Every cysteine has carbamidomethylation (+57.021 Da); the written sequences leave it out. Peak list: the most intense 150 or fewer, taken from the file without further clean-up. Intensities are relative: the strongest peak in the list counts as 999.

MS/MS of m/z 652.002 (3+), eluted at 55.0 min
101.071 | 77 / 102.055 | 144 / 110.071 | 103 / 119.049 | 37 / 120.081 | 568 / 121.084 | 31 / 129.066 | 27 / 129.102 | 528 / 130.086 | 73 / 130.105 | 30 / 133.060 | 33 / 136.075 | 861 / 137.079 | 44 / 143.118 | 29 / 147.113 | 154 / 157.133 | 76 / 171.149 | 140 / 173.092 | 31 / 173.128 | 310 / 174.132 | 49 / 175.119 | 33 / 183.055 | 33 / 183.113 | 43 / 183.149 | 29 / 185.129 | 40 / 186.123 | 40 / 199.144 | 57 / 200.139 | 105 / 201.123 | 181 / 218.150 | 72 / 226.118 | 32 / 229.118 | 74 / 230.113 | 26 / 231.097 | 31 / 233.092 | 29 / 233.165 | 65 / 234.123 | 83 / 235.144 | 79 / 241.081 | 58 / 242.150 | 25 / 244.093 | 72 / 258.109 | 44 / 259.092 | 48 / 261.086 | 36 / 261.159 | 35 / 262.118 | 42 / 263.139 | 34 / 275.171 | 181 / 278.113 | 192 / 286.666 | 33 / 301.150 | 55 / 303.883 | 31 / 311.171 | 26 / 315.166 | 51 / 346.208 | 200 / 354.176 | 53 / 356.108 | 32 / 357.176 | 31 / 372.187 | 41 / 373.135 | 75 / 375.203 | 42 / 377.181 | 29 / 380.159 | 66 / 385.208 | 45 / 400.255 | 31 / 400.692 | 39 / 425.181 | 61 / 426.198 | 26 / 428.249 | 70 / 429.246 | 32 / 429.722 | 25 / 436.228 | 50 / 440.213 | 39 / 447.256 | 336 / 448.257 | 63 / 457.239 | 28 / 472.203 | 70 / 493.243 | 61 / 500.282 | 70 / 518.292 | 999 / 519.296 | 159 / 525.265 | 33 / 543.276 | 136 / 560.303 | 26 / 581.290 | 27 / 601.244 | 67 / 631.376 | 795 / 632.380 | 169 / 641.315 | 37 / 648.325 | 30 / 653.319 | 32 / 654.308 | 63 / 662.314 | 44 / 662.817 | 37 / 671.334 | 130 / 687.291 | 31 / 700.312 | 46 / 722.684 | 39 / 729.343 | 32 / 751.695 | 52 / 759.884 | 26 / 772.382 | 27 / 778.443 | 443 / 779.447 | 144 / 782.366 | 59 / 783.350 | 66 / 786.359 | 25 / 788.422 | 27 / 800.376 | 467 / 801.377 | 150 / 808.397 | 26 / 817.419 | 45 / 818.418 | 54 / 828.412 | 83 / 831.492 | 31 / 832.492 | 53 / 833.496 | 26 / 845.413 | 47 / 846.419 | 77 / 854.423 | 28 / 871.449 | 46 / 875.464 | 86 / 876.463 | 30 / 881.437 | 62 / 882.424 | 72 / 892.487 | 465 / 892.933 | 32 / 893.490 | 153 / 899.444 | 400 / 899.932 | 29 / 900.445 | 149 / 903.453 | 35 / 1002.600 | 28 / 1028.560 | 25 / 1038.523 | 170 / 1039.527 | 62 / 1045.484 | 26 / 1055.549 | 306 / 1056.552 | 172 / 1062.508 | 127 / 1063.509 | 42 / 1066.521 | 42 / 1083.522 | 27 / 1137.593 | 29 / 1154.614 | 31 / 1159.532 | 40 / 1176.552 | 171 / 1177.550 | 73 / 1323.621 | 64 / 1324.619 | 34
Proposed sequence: AKDIN(deam)QEVYNFLATAGAK
Confidence in the match: secure, 98%
Runners-up: none in contention
Mods: deamidation on N5
Molecular formula: C87H136N22O29
Calculated monoisotopic mass: 1952.9844 Da
Explained intensity: 80%
Bond coverage: 16 of 17
Protein match: Aconitate hydratase, mitochondrial (ACO2, Q99798)
Taxon: Homo sapiens
Neutral mass: 1952.984 Da
Residues the ladder does not order: A1-K2
Ion assignments: 101.07 is immonium Q, 102.06 is immonium E, 120.08 is immonium F, 121.08 is immonium F isotope, 129.07 is internal AG, 129.10 is y1-H2O, 130.09 is y1-NH3, 130.11 is y1-H2O isotope, 136.08 is immonium Y, 137.08 is immonium Y isotope, 147.11 is y1, 157.13 is internal LA-CO, 173.09 is internal AT, 183.11 is b2-NH3, 185.13 is internal LA, 200.14 is b2, 201.12 is y2-NH3, 218.15 is y2, 229.12 is internal DI, 230.11 is internal TAG, 233.17 is internal FL-CO, 234.12 is internal NF-CO, 244.09 is internal N(deam)Q, 258.11 is internal QE, 261.16 is internal FL, 262.12 is internal NF, 263.14 is b5-H2O++, 275.17 is y3, 278.11 is internal YN, 301.15 is internal ATAG, 315.17 is b3, 346.21 is y4, 357.18 is internal IN(deam)Q, 373.14 is internal N(deam)QE, 375.20 is internal NFL, 377.18 is internal VYN, 400.26 is a4, 400.69 is b7++, 425.18 is internal YNF, 428.25 is b4, 429.25 is y5-H2O, 447.26 is y5, 448.26 is y5 isotope, 472.20 is internal DIN(deam)Q, 500.28 is y6-H2O, 518.29 is y6, 519.30 is y6 isotope, 525.27 is b5-H2O, 543.28 is b5, 631.38 is y7, 632.38 is y7 isotope, 654.31 is b6-NH3, 662.31 is b11++, 662.82 is b11++ isotope, 671.33 is b6, 772.38 is a7, 778.44 is y8, 779.45 is y8 isotope, 782.37 is b7-H2O, 783.35 is b7-NH3, 800.38 is b7, 801.38 is b7 isotope, 871.45 is a8, 875.46 is y9-NH3, 876.46 is y9-NH3 isotope, 881.44 is b8-H2O, 882.42 is b8-NH3, 892.49 is y9, 893.49 is y9 isotope, 899.44 is b8, 900.45 is b8 isotope, 1038.52 is y10-NH3, 1039.53 is y10-NH3 isotope, 1045.48 is b9-NH3, 1055.55 is y10, 1056.55 is y10 isotope, 1062.51 is b9, 1063.51 is b9 isotope, 1137.59 is y11-NH3, 1154.61 is y11, 1159.53 is b10-NH3, 1176.55 is b10, 1177.55 is b10 isotope, 1323.62 is b11, 1324.62 is b11 isotope

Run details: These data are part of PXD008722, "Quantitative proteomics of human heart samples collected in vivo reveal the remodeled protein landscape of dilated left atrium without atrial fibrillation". Sample species: Homo sapiens. Sample details: material: right atrium biopsy; clinical group: mitral valve regurgitation; fraction: 4. Enzymatic digestion was performed using trypsin. The mass spectrometer used was Q Exactive, with HCD as the fragmentation method.